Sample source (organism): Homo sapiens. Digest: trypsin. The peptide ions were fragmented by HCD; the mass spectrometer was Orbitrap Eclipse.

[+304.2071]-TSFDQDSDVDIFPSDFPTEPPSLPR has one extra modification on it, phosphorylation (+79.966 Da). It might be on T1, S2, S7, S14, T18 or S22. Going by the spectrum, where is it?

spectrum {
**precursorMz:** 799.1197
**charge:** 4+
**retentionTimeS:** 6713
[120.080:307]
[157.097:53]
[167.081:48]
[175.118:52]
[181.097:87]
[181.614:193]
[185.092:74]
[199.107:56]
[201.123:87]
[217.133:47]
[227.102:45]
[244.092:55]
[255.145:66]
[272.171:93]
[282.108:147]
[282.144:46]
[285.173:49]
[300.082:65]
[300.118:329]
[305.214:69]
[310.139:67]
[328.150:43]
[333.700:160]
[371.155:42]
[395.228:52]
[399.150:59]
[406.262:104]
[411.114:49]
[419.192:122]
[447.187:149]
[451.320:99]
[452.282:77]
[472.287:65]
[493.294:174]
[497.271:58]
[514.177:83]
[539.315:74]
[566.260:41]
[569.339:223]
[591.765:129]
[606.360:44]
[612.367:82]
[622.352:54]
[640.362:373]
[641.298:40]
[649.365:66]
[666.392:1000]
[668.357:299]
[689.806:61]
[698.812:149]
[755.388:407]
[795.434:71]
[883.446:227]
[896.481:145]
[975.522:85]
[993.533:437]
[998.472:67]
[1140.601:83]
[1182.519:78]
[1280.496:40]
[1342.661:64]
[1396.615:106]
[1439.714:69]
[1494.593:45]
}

There is a fit between b3 at 640.362, b4 at 755.388 and b5 at 883.446 and S7, and none between b3 at 640.362, b4 at 755.388 and b5 at 883.446 and S2. Evidence: b3 at 640.362, b4 at 755.388 and b5 at 883.446. Fits S7. Does not fit T1. A modification at S7 accounts for y12 at 1342.661, y13 at 1439.714 and b10 at 1494.593, whereas one at S14 does not. Modified at S7: [+304.2071]-TSFDQDS[+79.9663]DVDIFPSDFPTEPPSLPR.

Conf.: 0.99
Fragment annotation:
| m/z | ion |
|---|---|
| 120.080 | imm F |
| 157.097 | int PS-CO |
| 167.081 | int PS-H2O |
| 175.118 | y1 |
| 181.097 | int PT-H2O |
| 185.092 | int PS |
| 199.107 | int PT |
| 201.123 | int SL |
| 227.102 | int EP |
| 244.092 | int DQ |
| 255.145 | y2-NH3 |
| 272.171 | y2 |
| 282.108 | int PSD-H2O |
| 282.144 | int PPS |
| 285.173 | y5²⁺ |
| 300.118 | int PSD |
| 305.214 | tag ion |
| 310.139 | int PTE-H2O |
| 328.150 | int PTE |
| 333.700 | y6²⁺ |
| 395.228 | int PPSL |
| 406.262 | b1 |
| 447.187 | int FPSD |
| 472.287 | y4 |
| 493.294 | b2 |
| 497.271 | y9²⁺ |
| 569.339 | y5 |
| 612.367 | a3 |
| 622.352 | b3-H2O |
| 640.362 | b3 |
| 649.365 | y6-NH3 |
| 666.392 | y6 |
| 755.388 | b4 |
| 795.434 | y7 |
| 883.446 | b5 |
| 896.481 | y8 |
| 975.522 | y9-H2O |
| 993.533 | y9 |
| 998.472 | b6 |
| 1140.601 | y10 |
| 1182.519 | b8-H3PO4 |
| 1280.496 | b8 |
| 1342.661 | y12 |
| 1396.615 | b10-H3PO4 |
| 1439.714 | y13 |
| 1494.593 | b10 |